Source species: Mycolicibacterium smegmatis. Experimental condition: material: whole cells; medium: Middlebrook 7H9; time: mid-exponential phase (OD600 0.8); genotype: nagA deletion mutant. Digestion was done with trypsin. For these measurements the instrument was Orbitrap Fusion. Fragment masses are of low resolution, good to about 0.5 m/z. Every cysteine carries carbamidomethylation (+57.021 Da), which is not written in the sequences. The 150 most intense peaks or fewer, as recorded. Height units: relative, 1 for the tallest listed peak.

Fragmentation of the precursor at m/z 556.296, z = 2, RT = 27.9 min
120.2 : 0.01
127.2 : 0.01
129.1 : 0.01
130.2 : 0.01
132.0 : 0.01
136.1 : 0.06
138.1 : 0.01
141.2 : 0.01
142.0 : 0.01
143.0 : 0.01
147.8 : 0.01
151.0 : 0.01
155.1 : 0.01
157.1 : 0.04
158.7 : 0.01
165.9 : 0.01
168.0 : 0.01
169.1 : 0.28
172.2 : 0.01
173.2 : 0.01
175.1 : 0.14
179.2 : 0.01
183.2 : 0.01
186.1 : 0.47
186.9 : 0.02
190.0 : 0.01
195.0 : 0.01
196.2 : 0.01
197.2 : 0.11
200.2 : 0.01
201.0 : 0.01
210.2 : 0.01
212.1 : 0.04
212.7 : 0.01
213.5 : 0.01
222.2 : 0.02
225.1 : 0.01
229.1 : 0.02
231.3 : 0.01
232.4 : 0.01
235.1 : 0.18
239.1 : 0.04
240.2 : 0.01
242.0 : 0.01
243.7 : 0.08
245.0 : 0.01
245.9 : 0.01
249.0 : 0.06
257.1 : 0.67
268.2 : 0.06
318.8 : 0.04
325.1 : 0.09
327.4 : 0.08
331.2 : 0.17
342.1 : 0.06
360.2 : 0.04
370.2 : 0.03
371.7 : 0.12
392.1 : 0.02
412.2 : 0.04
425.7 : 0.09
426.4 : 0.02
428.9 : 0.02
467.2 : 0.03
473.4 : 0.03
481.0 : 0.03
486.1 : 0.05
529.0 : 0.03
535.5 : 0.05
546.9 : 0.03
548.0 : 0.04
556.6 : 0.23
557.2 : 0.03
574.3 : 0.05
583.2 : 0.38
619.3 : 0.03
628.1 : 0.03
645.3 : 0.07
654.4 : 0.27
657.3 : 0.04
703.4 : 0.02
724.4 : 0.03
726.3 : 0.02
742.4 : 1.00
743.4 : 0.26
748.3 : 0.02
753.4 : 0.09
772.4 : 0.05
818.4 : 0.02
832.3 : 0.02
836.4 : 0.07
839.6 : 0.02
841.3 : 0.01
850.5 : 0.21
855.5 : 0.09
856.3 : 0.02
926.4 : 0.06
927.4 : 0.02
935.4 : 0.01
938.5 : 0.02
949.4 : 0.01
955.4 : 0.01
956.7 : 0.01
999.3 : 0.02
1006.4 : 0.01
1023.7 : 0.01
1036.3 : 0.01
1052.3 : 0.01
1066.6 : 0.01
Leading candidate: ANALPAQDVGR - 99%
Mods: none
Molecular formula: C46H78N16O16
Calculated monoisotopic mass: 1110.5782 Da
Share of listed intensity explained: 53%
Backbone bonds with an ion: 7 of 10
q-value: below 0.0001
Source protein: Formyltetrahydrofolate deformylase (purU, I7FIK2)
Location: 55-65
Taxon: Mycolicibacterium smegmatis
Neutral mass: 1110.577 Da
Stretches of unproven order: A1-N2, Q7-D8, V9-G10
Interpreted peaks: 157.1 (y1-H2O), 169.1 (b2-NH3), 175.1 (y1), 186.1 (b2), 229.1 (a3), 239.1 (b3-H2O), 257.1 (b3), 331.2 (y3), 370.2 (b4), 371.7 (y7++), 467.2 (b5), 574.3 (y5), 645.3 (y6), 724.4 (y7-H2O), 742.4 (y7), 743.4 (y7 iso1), 753.4 (a8), 855.5 (y8), 856.3 (y8 iso1), 926.4 (y9), 927.4 (y9 iso1)